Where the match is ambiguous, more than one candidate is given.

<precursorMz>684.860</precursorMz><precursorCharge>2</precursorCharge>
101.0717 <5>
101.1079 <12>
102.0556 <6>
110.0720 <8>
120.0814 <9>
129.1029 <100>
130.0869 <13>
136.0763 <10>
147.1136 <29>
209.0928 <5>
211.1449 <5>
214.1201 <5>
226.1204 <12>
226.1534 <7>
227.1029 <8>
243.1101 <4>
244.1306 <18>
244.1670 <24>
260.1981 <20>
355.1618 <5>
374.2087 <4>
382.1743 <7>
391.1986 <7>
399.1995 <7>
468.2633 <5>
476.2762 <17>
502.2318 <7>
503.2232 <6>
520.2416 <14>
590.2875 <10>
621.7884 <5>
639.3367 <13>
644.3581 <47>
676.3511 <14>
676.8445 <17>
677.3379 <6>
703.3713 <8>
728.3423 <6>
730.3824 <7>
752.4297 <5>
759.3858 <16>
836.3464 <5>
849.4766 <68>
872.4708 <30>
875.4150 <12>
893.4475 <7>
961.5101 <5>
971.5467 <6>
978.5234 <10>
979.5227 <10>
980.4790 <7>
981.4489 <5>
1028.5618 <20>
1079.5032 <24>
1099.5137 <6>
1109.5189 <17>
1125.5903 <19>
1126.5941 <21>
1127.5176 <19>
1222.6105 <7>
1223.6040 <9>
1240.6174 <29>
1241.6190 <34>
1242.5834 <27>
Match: KDFEPLYSELK, probability 99%
Monoisotopic mass: 1367.6973 Da | Explained intensity: 63% | Bonds covered: 10 of 10 | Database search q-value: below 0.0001 | Protein: YfdX protein (C3Y92_06060, A0A4P6HNT1) | Measured neutral mass: 1367.705 Da
Fragment matches: 101.1079 is a1 | 102.0556 is E immonium | 120.0814 is F immonium | 129.1029 is y1-H2O | 130.0869 is y1-NH3 | 136.0763 is Y immonium | 147.1136 is y1 | 211.1449 is PL internal | 226.1204 is b2-H2O | 227.1029 is b2-NH3 | 244.1306 is b2 | 260.1981 is y2 | 374.2087 is PLY internal | 391.1986 is b3 | 476.2762 is y4 | 502.2318 is b4-H2O | 503.2232 is b4-NH3 | 520.2416 is b4 | 590.2875 is PLYSE internal | 639.3367 is y5 | 676.3511 is precursor-NH3++ | 703.3713 is PLYSEL internal | 730.3824 is b6 | 752.4297 is y6 | 849.4766 is y7 | 893.4475 is b7 | 978.5234 is y8 | 979.5227 is y8 isotope | 980.4790 is b8 | 1109.5189 is b9 | 1125.5903 is y9 | 1126.5941 is y9 isotope | 1222.6105 is b10 | 1223.6040 is y10-NH3 | 1240.6174 is y10 | 1241.6190 is y10 isotope
Probable co-eluting peptide: VNQGVIDPMAVAR, 2+, precursor 685.37. Ions: 214.1201 is b2 | 399.1995 is b4 | 644.3581 is y6 | 759.3858 is y7 | 872.4708 is y8 | 971.5467 is y9 | 1028.5618 is y10

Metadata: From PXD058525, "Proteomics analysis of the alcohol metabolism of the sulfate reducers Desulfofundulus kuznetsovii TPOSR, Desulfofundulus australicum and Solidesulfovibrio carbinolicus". Sample details: material: cells; genotype: wild type; treatment: electron donor: methanol; dose: 20 mM; medium: sulfate basal medium with cobalt and vitamin B12; time: mid-exponential phase. Enzyme: trypsin. How were the spectra acquired? On Orbitrap Exploris 480, using HCD.